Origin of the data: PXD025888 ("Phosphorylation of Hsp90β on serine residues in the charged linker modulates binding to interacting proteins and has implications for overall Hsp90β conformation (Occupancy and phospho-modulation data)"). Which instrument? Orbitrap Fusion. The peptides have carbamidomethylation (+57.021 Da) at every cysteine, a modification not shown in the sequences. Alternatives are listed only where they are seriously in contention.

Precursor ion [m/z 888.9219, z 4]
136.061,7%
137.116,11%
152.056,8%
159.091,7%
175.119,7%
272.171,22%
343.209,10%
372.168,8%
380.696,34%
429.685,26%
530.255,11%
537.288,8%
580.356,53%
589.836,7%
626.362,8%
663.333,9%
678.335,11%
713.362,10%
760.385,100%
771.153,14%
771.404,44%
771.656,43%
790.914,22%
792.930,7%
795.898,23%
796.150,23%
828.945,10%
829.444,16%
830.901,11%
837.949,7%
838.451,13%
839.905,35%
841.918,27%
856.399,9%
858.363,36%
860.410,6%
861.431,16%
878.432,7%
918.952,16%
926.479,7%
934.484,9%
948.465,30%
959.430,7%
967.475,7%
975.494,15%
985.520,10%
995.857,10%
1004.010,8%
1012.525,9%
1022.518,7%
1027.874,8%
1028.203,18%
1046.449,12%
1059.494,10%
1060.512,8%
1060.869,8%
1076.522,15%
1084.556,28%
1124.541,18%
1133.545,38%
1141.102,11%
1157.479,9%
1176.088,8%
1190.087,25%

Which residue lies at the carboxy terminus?
Arginine, symbol R.

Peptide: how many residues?
33 residues.

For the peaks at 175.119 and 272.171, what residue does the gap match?
Subtraction gives 97.052, which matches the residue mass of proline (P) (97.053).

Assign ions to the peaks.
y_1 +R 175.12, y_2 +P 272.17, y_3 +A 343.21, y_5 +GH 537.29, y_8 +PGS[Phospho] 858.36, y_8^2 429.69, y_10 +ST 1046.45, b_5 678.34, b_8 +PPL 985.52, b_14^2 841.92, b_16^2 +PG 918.95, b_17^2 +L 975.49, b_18^2 +G 1004.01, b_21^2 +DSG 1133.55, b_22^2 +I 1190.09, y_7-H3PO4 663.33, y_8-H3PO4 760.39, y_8-H3PO4^2 380.70, y_9-H3PO4 861.43, y_10-H3PO4 948.47, y_11-H3PO4 1076.52, y_11-NH3 1157.48, b_5-H3PO4 580.36, b_14-H3PO4^2 792.93, b_19-H3PO4^2 1012.53, b_21-H3PO4^2 1084.56, b_21-H2O^2 1124.54, b_22-H3PO4^2 1141.10

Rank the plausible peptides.
LLRQS[Phospho]PPLPGREEEPGLGDSGIQSTPGS[Phospho]GHAPR [very strong]

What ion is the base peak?
The peak at m/z 760.385 belongs to y_8-H3PO4, i.e. the last 8 residues (PGSGHAPR), charge 1+ after loss of phosphoric acid.

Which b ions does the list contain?
b5, b8, b14, b16, b17, b18, b21 and b22.

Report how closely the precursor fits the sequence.
The m/z calculates to 888.9213, so the error is +0.7 ppm.